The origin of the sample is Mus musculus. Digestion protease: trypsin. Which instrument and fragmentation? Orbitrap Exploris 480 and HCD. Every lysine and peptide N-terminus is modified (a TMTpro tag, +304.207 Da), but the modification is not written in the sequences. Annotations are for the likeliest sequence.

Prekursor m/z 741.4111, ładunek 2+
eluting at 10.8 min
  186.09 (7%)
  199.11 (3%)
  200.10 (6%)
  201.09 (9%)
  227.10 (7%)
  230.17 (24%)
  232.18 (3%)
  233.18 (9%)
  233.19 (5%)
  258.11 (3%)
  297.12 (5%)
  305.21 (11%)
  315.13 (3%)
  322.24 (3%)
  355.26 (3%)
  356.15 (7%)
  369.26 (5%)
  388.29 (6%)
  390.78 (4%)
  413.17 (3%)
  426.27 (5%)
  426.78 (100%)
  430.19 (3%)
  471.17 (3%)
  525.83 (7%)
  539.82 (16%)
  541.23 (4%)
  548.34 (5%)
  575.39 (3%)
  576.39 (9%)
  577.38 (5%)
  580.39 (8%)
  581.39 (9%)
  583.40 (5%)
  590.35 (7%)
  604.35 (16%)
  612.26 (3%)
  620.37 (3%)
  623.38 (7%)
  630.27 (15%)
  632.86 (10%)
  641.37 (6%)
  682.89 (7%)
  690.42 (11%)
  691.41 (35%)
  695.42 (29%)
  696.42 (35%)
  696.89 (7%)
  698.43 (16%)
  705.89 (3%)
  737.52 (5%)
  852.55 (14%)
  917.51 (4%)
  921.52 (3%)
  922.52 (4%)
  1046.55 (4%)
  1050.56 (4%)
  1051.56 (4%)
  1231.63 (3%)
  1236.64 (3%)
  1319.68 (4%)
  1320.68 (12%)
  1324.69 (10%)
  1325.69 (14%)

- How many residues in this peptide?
  8 residues in total.

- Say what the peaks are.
  200.10: y2-H2O, 201.09: y2-NH3, 258.11: y3-NH3, 305.21: cleaved tag, 539.82: b4(2+), 604.35: b5(2+), 612.26: y6-H2O, 630.27: y6, 632.86: b6(2+), 696.89: b7(2+), 737.52: b1, 852.55: b2

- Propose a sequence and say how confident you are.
  KDPEEGQA, 0.99

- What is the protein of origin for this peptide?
  Alpha-1-acid glycoprotein 2 (Orm2, P07361), residues 200 to 207; it is shared, with other genes numbering 1.

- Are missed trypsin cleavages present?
  Total missed: 1 (after K1).

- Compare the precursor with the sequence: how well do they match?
  Error +3.9 ppm vs. calculated m/z 741.4082.

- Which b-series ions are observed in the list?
  b1, b2, b4, b5, b6 and b7.